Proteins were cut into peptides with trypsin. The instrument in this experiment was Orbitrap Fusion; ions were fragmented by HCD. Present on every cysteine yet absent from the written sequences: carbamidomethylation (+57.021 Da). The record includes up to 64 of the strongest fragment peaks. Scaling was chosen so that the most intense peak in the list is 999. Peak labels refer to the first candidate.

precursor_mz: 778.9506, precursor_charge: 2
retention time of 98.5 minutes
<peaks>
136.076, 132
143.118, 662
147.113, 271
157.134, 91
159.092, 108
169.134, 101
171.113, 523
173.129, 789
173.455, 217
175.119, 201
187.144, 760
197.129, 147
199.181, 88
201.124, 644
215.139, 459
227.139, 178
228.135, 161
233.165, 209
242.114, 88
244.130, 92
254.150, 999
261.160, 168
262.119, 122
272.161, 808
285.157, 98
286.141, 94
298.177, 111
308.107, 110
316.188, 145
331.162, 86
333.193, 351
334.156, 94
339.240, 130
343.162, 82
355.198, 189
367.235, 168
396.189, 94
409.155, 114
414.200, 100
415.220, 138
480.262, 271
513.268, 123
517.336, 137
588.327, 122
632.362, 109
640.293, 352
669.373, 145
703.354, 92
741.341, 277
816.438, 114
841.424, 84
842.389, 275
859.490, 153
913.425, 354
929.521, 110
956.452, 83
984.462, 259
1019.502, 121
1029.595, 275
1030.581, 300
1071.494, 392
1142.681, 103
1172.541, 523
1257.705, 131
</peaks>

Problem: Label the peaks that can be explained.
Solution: 147.113 is y1, 517.336 is y4, 632.362 is y5, 859.490 is y7, 1029.595 is y9, 1142.681 is y10, 1257.705 is y11, 201.124 is b2, 415.220 is b4, 173.129 is a2

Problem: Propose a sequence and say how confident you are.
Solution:
* SIVDLGLNIDKLEK (0.99)
Further peaks fit a co-eluting peptide: GITITSAATTCFWK (2+, m/z 778.89): 171.113 is b2, 272.161 is b3, 333.193 is y2, 480.262 is y3, 640.293 is y4, 741.341 is y5, 842.389 is y6, 913.425 is y7, 984.462 is y8, 1071.494 is y9, 1172.541 is y10